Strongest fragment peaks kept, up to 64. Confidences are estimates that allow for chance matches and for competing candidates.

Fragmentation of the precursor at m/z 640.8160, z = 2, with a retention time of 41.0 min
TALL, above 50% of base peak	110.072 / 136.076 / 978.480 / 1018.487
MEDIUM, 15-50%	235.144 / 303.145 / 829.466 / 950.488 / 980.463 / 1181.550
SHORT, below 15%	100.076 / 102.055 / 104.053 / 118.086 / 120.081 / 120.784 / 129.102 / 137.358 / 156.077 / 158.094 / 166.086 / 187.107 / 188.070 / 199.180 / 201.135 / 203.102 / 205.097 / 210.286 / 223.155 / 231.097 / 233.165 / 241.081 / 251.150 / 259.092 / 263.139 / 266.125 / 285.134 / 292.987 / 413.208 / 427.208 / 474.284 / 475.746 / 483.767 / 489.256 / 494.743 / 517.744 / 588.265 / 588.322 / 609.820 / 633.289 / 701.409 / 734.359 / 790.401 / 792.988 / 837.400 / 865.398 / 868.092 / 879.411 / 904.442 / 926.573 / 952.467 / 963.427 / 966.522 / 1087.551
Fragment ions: 166.086 [y1 +F], 303.145 [y2 +H], 790.401 [y6], 904.442 [y7 +N], 1018.487 [y8 +N], 1181.550 [y9 +Y], 263.139 [b2 +VY], 734.359 [b6], 865.398 [b7 +M], 978.480 [b8 +L], 285.134 [y2-H2O], 235.144 [a2], 837.400 [a7], 950.488 [a8], 223.155 [internal LH-CO], 251.150 [internal LH], 104.053 [immonium M], 110.072 [immonium H], 120.081 [immonium F], 136.076 [immonium Y]
Proposed peptide: VYNNSRMLHF [0.99]
Modified residues: none
Calculated mass: 1279.6132 Da
Intensity explained: 71%
Cleavages seen: 8 of 9
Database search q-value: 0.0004
From protein: Ataxin-2-like protein (ATXN2L, Q8WWM7)
Location: 117-126
Order not fixed by the main ion series: S5-R6

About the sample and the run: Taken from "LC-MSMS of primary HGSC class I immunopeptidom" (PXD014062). The sample is from Homo sapiens. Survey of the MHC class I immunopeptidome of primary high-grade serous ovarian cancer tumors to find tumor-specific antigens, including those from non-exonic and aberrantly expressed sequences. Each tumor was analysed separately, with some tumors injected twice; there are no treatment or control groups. The sample: material: ovarian tumor tissue; clinical group: high-grade serous ovarian carcinoma; extract: MHC class I immunoprecipitated peptides (W6/32). Protease: none. The data come from Q Exactive HF.